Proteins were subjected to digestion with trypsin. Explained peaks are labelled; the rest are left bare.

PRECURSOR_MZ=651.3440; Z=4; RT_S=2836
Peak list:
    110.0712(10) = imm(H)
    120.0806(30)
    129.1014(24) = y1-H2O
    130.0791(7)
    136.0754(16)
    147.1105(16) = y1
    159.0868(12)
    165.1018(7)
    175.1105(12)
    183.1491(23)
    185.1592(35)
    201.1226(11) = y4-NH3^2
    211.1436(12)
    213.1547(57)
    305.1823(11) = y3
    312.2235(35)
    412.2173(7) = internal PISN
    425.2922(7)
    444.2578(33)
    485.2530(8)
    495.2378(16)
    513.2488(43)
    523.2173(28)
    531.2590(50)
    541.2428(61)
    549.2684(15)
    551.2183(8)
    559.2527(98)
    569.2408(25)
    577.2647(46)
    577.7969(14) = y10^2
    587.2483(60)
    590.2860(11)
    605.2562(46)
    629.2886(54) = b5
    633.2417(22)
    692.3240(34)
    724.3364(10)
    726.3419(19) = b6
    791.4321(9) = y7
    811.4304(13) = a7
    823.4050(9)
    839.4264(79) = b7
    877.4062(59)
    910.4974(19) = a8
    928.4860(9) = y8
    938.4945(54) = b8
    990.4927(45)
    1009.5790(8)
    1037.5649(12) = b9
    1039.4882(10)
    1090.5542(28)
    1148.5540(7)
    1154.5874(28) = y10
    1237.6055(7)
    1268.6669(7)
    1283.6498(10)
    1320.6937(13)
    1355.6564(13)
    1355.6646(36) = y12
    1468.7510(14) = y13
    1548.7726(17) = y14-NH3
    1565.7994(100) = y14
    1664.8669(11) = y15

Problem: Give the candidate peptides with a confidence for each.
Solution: REEDVPLVVPISNPEHLEMIGTK, very strong

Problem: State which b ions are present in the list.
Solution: b5, b6, b7, b8 and b9.

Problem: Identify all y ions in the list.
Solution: y1, y3, y7, y8, y10, y12, y13, y14 and y15.